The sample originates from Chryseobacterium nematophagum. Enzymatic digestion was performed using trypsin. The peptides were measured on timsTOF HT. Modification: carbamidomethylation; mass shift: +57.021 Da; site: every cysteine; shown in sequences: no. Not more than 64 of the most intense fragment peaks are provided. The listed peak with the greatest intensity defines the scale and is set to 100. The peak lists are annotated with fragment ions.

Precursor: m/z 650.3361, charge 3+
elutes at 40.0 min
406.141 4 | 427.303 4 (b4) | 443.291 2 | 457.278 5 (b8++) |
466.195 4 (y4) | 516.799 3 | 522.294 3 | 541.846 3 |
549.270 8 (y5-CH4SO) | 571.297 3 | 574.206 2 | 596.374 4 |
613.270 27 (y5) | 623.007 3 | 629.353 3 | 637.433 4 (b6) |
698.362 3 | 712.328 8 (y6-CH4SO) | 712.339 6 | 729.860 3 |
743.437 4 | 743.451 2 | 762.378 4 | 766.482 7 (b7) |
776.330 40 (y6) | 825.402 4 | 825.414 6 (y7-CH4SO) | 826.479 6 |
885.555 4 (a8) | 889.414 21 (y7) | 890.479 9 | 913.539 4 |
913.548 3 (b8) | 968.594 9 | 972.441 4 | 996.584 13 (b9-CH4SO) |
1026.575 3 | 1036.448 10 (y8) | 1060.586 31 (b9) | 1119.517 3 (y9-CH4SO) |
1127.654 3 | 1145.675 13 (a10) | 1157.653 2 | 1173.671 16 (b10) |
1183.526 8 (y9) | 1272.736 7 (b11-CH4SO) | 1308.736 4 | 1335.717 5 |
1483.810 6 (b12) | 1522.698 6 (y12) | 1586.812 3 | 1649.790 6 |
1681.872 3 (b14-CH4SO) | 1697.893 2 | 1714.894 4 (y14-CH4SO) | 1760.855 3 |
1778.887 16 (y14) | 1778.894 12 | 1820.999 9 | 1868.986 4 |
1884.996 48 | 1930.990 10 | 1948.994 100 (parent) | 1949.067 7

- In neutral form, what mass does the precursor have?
  1947.986 Da, calculated as (m/z − 1.00728) × 3.

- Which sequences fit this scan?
  1. GIKKPIEFM(ox)IYFM(ox)DGK 99%

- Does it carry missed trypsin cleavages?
  Missed cleavage count: 1; located after K3.